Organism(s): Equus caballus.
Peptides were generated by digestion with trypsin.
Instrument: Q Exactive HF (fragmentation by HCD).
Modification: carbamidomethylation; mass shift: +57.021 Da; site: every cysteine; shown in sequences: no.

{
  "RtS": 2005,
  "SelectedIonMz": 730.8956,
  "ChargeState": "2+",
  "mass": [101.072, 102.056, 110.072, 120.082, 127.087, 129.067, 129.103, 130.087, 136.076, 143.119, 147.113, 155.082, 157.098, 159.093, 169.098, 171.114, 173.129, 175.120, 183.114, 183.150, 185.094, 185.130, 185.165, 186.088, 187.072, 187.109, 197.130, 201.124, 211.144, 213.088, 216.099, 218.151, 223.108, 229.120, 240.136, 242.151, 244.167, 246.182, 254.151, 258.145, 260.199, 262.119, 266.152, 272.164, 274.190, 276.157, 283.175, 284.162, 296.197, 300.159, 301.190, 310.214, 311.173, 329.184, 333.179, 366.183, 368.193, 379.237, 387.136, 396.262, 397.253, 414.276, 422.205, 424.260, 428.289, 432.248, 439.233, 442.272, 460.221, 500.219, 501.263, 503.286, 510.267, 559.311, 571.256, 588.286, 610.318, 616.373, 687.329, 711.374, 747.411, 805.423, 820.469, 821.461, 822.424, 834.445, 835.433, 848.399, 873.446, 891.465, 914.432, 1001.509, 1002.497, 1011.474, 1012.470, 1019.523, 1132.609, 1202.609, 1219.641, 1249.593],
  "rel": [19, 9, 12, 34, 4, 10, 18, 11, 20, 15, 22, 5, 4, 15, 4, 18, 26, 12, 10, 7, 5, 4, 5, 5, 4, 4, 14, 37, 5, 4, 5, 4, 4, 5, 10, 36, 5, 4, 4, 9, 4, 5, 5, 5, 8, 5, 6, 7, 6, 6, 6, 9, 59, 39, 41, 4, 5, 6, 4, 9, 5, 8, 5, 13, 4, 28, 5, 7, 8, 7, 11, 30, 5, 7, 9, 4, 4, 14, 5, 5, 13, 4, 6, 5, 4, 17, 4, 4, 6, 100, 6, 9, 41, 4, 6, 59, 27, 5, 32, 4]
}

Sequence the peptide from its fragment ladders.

For the precursor at m/z 730.8956 in charge state 2+, the neutral mass is 1459.777 Da.

The y ladder begins at 19.018 (water plus a proton) and is read from the C-terminus:
y1 147.113: +128.095 = K
y2 276.157: +129.044 = E
y3 333.179: +57.022 = G
y4 432.248: +99.069 = V
y5 503.286: +71.038 = A
y6 616.373: +113.087 = L/I
y7 747.411: +131.038 = M
y8 834.445: +87.034 = S
y9 891.465: +57.020 = G
y10 1019.523: +128.058 = Q
y11 1132.609: +113.086 = L/I
y12 1219.641: +87.032 = S
Gap from the last y ion to MH+: 241.14 = possibly L/I + Q

b series read N-terminus first; origin at a proton (1.007):
b? 129.067: +128.060 = possibly Q, or A + G
b? 242.151: +113.084 = L/I
b? 329.184: +87.033 = S
b? 442.272: +113.088 = L/I

These steps get as far as (128.060 Da)LSLQGSMLAVGEK, leaving the gaps open. L is written for L/I.

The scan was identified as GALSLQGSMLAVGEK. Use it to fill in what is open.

128.060 Da is GA, whose residues add up to 128.059.
Peptide mass: 1459.770 Da (calculated).

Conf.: confident
Peaks accounted for:
147.11: y1
276.16: y2
333.18: y3
432.25: y4
503.29: y5
616.37: y6
747.41: y7
834.45: y8
891.47: y9
1019.52: y10
510.27: y10^2
1132.61: y11
1219.64: y12
610.32: y12^2
129.07: b2
242.15: b3
329.18: b4
442.27: b5
129.10: y1-H2O
130.09: y1-NH3
258.15: y2-H2O
1001.51: y10-H2O
1002.50: y10-NH3
501.26: y10-H2O^2
1202.61: y12-NH3
311.17: b4-H2O
424.26: b5-H2O
101.07: a2
301.19: a4
414.28: a5
143.12: AV-CO internal
157.10: VG internal
171.11: AV internal
173.13: LS-CO internal
183.11: LS-H2O internal
185.13: AL internal
186.09: QG internal
187.07: GE internal
201.12: LS internal
254.15: ALS-H2O internal
272.16: ALS internal
102.06: E immonium